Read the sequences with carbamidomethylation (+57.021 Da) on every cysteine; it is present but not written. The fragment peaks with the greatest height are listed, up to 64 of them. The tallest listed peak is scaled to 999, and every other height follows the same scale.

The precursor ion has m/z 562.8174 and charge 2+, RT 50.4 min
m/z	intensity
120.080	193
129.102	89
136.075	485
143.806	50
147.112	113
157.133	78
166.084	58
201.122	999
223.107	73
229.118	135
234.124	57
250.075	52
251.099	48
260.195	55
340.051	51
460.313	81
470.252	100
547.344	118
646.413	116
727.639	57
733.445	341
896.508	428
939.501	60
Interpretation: DIYSVSSLLK
Assignment confidence: 0.90
Alternatives: none in contention
Modified residues: none
Molecular formula: C51H85N11O17
Calculated mass: 1123.6125 Da
Backbone bonds with an ion: 7 of 9
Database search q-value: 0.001
Order not shown by the fragments: D1-I2, S7-L8
Marked peaks: y1-H2O = 129.102; imm. Y = 136.075; y1 = 147.112; a2 = 201.122; b2 = 229.118; y2 = 260.195; y4 = 460.313; y5 = 547.344; y6 = 646.413; y7 = 733.445; y8 = 896.508

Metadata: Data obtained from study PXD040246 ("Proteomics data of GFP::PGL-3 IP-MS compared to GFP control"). The sample originates from Caenorhabditis elegans. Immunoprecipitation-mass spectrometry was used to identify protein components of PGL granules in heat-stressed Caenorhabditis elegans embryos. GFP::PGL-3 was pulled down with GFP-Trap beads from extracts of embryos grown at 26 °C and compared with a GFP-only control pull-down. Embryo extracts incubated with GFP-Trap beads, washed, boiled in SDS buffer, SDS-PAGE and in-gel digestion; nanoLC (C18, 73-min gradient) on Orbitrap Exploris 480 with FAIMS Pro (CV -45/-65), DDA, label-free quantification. Conditions of this sample: material: embryos; treatment: heat stress (26 °C); extract: GFP-Trap immunoprecipitation. The proteins were cleaved with trypsin. Acquisition: HCD on Orbitrap Exploris 480.